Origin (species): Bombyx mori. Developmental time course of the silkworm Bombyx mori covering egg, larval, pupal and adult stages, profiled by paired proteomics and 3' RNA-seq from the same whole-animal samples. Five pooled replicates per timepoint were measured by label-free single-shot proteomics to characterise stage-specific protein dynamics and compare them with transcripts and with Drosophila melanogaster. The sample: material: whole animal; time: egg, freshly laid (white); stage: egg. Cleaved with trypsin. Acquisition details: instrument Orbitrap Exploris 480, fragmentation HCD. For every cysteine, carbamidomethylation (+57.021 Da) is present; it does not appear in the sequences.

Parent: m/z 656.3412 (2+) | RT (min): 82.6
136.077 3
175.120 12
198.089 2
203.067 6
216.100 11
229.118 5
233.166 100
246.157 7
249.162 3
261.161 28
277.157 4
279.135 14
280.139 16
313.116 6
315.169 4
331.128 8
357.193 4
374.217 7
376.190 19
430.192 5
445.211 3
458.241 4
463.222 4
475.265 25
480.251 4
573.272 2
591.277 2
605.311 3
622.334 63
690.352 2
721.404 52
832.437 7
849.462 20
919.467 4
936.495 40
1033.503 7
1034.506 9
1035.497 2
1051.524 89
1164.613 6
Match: FLDSQVFTQAR
ID confidence: 99%
PTMs: none
Formula: C59H90N16O18
Calculated mass: 1310.6619 Da
Error: +4.5 ppm
Intensity explained: 92%
Bond coverage: 10 of 10
Measured neutral mass: 1310.668 Da
Order not fixed by the main ion series: none
Fragment assignments: [(233.166, "a(2)"), (1051.524, "y(9)"), (622.334, "y(5)"), (721.404, "y(6)"), (936.495, "y(8)"), (261.161, "b(2)"), (475.265, "y(4)"), (849.462, "y(7)"), (376.190, "b(3)"), (175.120, "y(1)"), (216.100, "int(SQ)"), (1034.506, "y(9)-17"), (331.128, "int(DSQ)"), (1033.503, "y(9)-18"), (374.217, "y(3)"), (246.157, "y(2)"), (832.437, "y(7)-17"), (203.067, "int(DS)"), (313.116, "int(DSQ-18)"), (1164.613, "y(10)"), (229.118, "int(LD)"), (463.222, "b(4)"), (315.169, "int(SQV)"), (458.241, "y(4)-17"), (357.193, "y(3)-17"), (919.467, "y(8)-17"), (605.311, "y(5)-17"), (445.211, "b(4)-18"), (591.277, "b(5)"), (198.089, "int(SQ-18)"), (573.272, "b(5)-18"), (690.352, "b(6)")]